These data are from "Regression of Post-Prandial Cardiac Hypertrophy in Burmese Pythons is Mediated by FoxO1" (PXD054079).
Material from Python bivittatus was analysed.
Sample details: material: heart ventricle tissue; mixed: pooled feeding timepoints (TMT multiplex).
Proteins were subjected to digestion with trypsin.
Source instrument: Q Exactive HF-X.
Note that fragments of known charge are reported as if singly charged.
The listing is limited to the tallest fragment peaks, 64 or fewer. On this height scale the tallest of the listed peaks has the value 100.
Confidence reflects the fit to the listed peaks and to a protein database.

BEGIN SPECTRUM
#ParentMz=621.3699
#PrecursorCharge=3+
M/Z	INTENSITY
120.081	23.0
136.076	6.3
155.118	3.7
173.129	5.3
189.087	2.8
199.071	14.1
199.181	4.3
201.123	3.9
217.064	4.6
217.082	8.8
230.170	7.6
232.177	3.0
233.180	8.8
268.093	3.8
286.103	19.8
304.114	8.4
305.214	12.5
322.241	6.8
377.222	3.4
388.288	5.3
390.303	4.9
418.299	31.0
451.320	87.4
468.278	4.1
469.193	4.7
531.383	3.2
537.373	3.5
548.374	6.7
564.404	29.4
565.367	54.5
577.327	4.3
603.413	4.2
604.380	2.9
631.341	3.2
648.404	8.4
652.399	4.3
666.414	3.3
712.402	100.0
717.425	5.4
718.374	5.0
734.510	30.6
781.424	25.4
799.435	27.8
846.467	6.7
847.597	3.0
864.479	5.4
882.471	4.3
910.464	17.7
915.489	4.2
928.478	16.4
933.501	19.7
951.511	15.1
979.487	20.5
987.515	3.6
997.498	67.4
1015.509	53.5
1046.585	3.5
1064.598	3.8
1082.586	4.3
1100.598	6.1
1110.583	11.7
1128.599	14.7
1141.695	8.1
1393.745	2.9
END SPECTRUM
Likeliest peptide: [+304.2071]-LFM[+15.9949]SESLIGLK[+304.2071] (99%)
Chemical formula: C73[13C]14H146N14[15N]4O23S
Precursor error: -0.1 ppm
Share of listed intensity explained: 80%
Bonds covered: 9 of 10
Protein: Coatomer subunit delta (ARCN1, A0A9F2KUM3)
Location: 314-324
Neutral mass: 1861.088 Da
Order not fixed by the main ion series: I8-G9
What each peak is:
- 451.320: y1
- 564.404: y2
- 734.510: y4
- 847.597: y5
- 418.299: b1
- 565.367: b2
- 712.402: b3
- 799.435: b4
- 928.478: b5
- 1015.509: b6
- 1128.599: b7
- 603.413: y3-H2O
- 648.404: b3-CH4SO
- 781.424: b4-H2O
- 864.479: b5-CH4SO
- 910.464: b5-H2O
- 951.511: b6-CH4SO
- 997.498: b6-H2O
- 1064.598: b7-CH4SO
- 1110.583: b7-H2O
- 390.303: a1
- 537.373: a2
- 987.515: a6
- 1100.598: a7
- 173.129: internal SL-CO
- 189.087: internal SE-CO
- 199.071: internal SE-H2O
- 201.123: internal SL
- 217.082: internal SE
- 286.103: internal SES-H2O
- 304.114: internal SES
- 120.081: immonium F
- 305.214: intact tag